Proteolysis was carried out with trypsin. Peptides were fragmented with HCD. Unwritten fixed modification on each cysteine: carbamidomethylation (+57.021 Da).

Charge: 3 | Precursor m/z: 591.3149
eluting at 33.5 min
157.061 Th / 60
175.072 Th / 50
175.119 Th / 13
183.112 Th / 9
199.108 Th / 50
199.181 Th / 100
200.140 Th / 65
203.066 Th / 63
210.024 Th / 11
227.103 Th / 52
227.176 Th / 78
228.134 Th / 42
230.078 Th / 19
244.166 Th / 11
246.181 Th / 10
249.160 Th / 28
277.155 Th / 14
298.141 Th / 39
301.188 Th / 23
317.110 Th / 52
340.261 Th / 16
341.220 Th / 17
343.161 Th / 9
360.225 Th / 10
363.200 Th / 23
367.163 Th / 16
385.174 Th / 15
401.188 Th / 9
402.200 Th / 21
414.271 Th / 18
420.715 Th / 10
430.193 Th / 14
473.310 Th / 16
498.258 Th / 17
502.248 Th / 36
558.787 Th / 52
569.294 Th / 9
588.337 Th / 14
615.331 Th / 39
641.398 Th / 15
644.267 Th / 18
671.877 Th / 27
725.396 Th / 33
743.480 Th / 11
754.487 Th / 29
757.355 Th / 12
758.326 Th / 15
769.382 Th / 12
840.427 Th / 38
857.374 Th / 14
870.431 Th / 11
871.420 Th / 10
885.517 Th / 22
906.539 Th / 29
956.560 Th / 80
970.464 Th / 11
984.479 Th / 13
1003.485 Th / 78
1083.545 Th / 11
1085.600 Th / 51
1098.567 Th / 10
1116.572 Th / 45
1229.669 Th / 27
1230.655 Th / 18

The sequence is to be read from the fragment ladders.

Since the precursor at m/z 591.3149 has charge 3+, its neutral mass is 1770.923 Da.

y ions in order from the C-terminus, measured from water plus a proton (19.018):
y2 246.181: +227.163 = a gap that fits K + V (order open)
y3 360.225: +114.044 = N
y4 473.310: +113.085 = L/I
y5 588.337: +115.027 = D
y6 725.396: +137.059 = H
y7 840.427: +115.031 = D
y8 1003.485: +163.058 = Y
y9 1116.572: +113.087 = L/I
Beyond the last y ion, up to the whole peptide (MH+): 655.36 = a gap that this step does not resolve

Starting from a proton (1.007), the b series reads from the N-terminus:
b2 203.066: +202.059 = a gap that fits A + M, or D + S (order open)
b3 317.110: +114.044 = N
b4 430.193: +113.083 = L/I

From b 430.193, y 1116.572 and the neutral mass: 226.17 = possibly L/I + L/I

Partial sequence: [gap 202.059]NL[gap 226.17]LYDHDLN[gap 227.163]. L stands for leucine or isoleucine, which have the same mass.

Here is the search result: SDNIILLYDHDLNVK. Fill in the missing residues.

202.059: SD, 202.059 by calculation
226.17: IL, 226.168 by calculation
227.163: VK, 227.163 by calculation
The peptide's calculated mass is 1770.915 Da.

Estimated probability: 0.99
Marked peaks:
175.072  a2
203.066  b2
246.181  y2
317.110  b3
340.261  int IIL
341.220  int NII
343.161  int DNI
360.225  y3
363.200  y6(2+)
402.200  a4
420.715  y7(2+)
430.193  b4
473.310  y4
502.248  y8(2+)
558.787  y9(2+)
588.337  y5
615.331  y10(2+)
671.877  y11(2+)
725.396  y6
840.427  y7
1003.485  y8
1098.567  y9-H2O
1116.572  y9